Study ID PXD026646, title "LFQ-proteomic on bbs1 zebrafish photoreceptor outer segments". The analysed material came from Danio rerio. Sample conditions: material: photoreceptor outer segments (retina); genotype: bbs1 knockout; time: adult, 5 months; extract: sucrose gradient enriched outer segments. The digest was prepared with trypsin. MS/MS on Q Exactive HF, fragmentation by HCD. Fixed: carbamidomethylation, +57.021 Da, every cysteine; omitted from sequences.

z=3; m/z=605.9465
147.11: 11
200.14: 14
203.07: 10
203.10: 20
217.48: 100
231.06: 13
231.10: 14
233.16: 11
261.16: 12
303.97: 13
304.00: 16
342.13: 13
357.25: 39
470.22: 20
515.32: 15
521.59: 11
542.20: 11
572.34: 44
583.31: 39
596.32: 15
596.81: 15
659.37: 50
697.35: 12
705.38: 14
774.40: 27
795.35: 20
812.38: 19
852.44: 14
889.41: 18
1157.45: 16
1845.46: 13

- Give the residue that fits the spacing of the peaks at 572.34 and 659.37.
  Observed 87.03, residue mass 87.03, matched to serine (S).

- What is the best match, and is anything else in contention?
  #1 KPDEINDDDDSGSAPLK [very high]

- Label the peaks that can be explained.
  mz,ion
147.11,y1
203.07,int. DS
231.06,int. DD
342.13,int. PDE
357.25,y3
470.22,b4
515.32,y5
572.34,y6
583.31,b5
659.37,y7
697.35,b6
774.40,y8
795.35,b7-NH3
812.38,b7
889.41,y9
1157.45,b10